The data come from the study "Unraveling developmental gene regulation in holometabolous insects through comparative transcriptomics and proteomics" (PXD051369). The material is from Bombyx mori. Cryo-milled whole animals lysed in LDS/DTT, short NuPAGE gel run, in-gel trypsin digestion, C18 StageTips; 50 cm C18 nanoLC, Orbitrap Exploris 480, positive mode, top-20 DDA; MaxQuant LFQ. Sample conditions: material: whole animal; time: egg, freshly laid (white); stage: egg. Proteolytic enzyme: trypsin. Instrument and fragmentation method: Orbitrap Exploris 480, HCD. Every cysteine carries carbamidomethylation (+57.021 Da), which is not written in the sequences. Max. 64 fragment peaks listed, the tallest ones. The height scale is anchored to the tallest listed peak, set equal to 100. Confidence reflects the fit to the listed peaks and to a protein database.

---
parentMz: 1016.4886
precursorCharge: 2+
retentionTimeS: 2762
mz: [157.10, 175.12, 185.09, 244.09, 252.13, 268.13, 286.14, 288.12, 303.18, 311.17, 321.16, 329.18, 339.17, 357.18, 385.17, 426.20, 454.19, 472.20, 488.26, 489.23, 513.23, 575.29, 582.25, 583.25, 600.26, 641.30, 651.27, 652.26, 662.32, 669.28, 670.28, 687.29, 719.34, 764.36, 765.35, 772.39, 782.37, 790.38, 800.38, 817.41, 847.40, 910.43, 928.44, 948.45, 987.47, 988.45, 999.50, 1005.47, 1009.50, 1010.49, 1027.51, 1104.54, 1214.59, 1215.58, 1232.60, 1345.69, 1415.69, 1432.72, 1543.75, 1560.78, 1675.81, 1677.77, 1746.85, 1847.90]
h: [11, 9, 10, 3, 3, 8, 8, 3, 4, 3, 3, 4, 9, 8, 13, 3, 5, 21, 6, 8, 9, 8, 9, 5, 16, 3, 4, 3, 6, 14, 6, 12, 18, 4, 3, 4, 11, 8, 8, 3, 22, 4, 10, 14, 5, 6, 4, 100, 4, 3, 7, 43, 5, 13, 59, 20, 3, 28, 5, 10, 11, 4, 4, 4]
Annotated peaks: [(157.10, "a2+"), (175.12, "y1+"), (185.09, "b2+"), (244.09, "internal-DQ"), (268.13, "b3-H2O+"), (286.14, "b3+"), (288.12, "internal-TAD"), (303.18, "y2+"), (329.18, "a4+"), (339.17, "b4-H2O+"), (357.18, "b4+"), (385.17, "internal-PTAD"), (454.19, "b5-H2O+"), (472.20, "b5+"), (488.26, "y4+"), (513.23, "internal-PTADQ"), (575.29, "y5+"), (582.25, "b6-H2O+"), (600.26, "b6+"), (662.32, "y6+"), (669.28, "b7-H2O+"), (687.29, "b7+"), (719.34, "y7+"), (772.39, "y16-NH3++"), (782.37, "b8-H2O+"), (790.38, "y8+"), (800.38, "b8+"), (847.40, "y9+"), (910.43, "b9-H2O+"), (928.44, "b9+"), (948.45, "y10+"), (987.47, "y11-H2O+"), (988.45, "y11-NH3+"), (1005.47, "y11+"), (1009.50, "b10-H2O+"), (1027.51, "b10+"), (1104.54, "y12+"), (1214.59, "y13-H2O+"), (1215.58, "y13-NH3+"), (1232.60, "y13+"), (1345.69, "y14+"), (1415.69, "y15-NH3+"), (1432.72, "y15+"), (1543.75, "y16-NH3+"), (1560.78, "y16+"), (1675.81, "y17+"), (1746.85, "y18+"), (1847.90, "y19+")]
Candidate peptides:
#1 SPTADQSIQVGTGAGSSGQQR, probability 99%
Mods: none; Elemental formula: C80H134N28O34; Precursor error: +0.5 ppm; Cleavages seen: 18 of 20; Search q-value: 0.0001; Order taken from the database: S1-P2, G18-Q19